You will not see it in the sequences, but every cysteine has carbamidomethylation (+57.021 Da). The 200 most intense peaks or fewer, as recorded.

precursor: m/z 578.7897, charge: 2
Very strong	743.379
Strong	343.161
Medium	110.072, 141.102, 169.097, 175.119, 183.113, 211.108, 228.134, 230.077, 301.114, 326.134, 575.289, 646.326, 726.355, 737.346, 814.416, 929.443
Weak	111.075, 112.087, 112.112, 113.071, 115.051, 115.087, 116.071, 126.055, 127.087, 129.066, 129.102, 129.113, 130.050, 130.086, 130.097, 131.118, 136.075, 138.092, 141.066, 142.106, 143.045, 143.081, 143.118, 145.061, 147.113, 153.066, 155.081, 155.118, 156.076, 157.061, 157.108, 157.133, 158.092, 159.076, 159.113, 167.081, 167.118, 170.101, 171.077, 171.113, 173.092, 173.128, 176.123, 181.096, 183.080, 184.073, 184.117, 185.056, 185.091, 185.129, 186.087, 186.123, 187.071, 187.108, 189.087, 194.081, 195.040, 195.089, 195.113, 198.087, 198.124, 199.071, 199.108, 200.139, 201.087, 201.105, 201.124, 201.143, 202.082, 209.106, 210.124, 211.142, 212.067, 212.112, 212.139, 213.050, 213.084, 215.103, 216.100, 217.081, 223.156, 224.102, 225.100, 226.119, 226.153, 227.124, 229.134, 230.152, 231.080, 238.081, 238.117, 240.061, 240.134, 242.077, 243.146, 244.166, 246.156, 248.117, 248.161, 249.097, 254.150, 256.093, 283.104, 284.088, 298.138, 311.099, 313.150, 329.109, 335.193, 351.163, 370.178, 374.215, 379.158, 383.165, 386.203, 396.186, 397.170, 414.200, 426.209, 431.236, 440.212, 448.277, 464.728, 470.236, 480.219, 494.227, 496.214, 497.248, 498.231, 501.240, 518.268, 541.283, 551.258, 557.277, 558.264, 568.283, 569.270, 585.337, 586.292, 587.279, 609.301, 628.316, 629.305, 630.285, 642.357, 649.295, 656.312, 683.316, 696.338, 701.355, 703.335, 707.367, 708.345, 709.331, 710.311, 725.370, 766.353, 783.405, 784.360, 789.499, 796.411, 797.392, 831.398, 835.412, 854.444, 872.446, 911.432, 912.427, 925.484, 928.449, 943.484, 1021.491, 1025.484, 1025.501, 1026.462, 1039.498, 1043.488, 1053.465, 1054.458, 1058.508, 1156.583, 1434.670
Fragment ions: 175.119 y1 +R, 246.156 y2 +A, 374.215 y4 +GA, 431.236 y5 +G, 518.268 y6 +S, 575.289 y7 +G, 646.326 y8 +A, 743.379 y9 +P, 814.416 y10 +A, 929.443 y11 +D, 1043.488 y12 +N, 228.134 b2 +LN, 343.161 b3 +D, 414.200 b4 +A, 157.108 y1-H2O, 158.092 y1-NH3, 501.240 y6-NH3, 557.277 y7-H2O, 558.264 y7-NH3, 628.316 y8-H2O, 629.305 y8-NH3, 725.370 y9-H2O, 796.411 y10-H2O, 797.392 y10-NH3, 1025.484 y12-H2O, 1026.462 y12-NH3, 210.124 b2-H2O, 211.108 b2-NH3, 326.134 b3-NH3, 396.186 b4-H2O, 397.170 b4-NH3, 494.227 b5-NH3, 200.139 a2, 386.203 a4, 115.051 internal-GG, 115.087 internal-AA-CO, 129.066 internal-AG, 141.102 internal-AP-CO, 143.081 internal-AA, 145.061 internal-GS, 159.076 internal-DA-CO, 169.097 internal-AP, 184.073 internal-GSG-H2O, 186.087 internal-GGA, 187.071 internal-DA, 198.087 internal-AGS-H2O, 202.082 internal-GSG, 216.100 internal-AGS, 226.119 internal-PAG, 230.077 internal-ND, 240.134 internal-APA, 301.114 internal-NDA, 313.150 internal-PAGS, 112.087 immonium R-NH3, 129.113 immonium R, 142.106 internal-AP-CO 13C, 170.101 internal-AP 13C, 176.123 y1 13C, 212.112 b2-NH3 13C, 227.124 internal-PAG 13C, 231.080 internal-ND 13C
Top candidate: LNDAPAGSGGAAR
P(correct): 0.99
PTMs: none
Monoisotopic mass: 1155.5632 Da
Bonds covered: 11 of 12
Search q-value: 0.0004

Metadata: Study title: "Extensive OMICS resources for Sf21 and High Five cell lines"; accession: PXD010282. Organisms in this study: Spodoptera frugiperda and Trichoplusia ni. Recorded for this sample: strain: Sf21; material: cells; extract: tryptic peptides, high pH reversed-phase prefractionated; method: MaxQuant Andromeda peak list, HCD FTMS. Proteins were proteolysed with trypsin. Fragment peaks have been charge-reduced to 1+ wherever their charge could be determined.